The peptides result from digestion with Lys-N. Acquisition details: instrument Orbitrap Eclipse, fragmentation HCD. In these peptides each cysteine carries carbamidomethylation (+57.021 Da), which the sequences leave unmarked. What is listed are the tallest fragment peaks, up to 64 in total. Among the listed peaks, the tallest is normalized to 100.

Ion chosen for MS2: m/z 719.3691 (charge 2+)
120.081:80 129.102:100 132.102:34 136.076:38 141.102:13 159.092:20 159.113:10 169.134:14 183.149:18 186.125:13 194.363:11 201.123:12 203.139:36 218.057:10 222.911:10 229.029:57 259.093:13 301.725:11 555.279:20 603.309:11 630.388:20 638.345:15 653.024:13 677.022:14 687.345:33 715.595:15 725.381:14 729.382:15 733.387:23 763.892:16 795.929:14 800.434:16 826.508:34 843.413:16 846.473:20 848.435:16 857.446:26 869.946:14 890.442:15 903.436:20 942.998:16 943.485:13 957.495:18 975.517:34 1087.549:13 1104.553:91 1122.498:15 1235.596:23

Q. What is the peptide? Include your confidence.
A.
- KFLQDTIEEMAL (confidence 99%)

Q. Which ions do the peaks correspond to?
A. 132.102 y1, 203.139 y2, 733.387 b6, 846.473 b7, 975.517 b8, 1104.553 b9, 1235.596 b10, 687.345 y6-H2O, 957.495 b8-H2O, 120.081 Imm-F